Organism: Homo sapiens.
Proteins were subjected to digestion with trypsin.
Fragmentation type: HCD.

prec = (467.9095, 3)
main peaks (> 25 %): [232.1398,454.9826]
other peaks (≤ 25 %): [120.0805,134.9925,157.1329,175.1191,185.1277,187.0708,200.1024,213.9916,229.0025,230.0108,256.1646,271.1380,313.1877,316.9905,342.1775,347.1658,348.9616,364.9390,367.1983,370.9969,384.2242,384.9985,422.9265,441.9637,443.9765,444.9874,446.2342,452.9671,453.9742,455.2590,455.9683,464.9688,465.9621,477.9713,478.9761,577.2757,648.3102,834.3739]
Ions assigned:
  175.1191 y1 +R
  232.1398 y2 +G
  347.1658 y3 +D
  446.2342 y4 +V
  577.2757 y5 +M
  648.3102 y6 +A
  834.3739 y8 +GQ(deam)
  200.1024 b2 +AQ
  271.1380 b3 +A
  384.2242 b4 +I
  455.2590 b5 +A
  367.1983 b4-NH3
  256.1646 internal AIA
  313.1877 internal QAI
Plausible peptides:
1. AQAIAIGQ(deam)AMVDGR (high, 99%)
Modifications: deamidation on Q8
Chemical formula: C58H100N18O20S
Precursor error: -1.1 ppm
Cleavages seen: 11 of 13
Organism: Homo sapiens
Observed mass: 1400.707 Da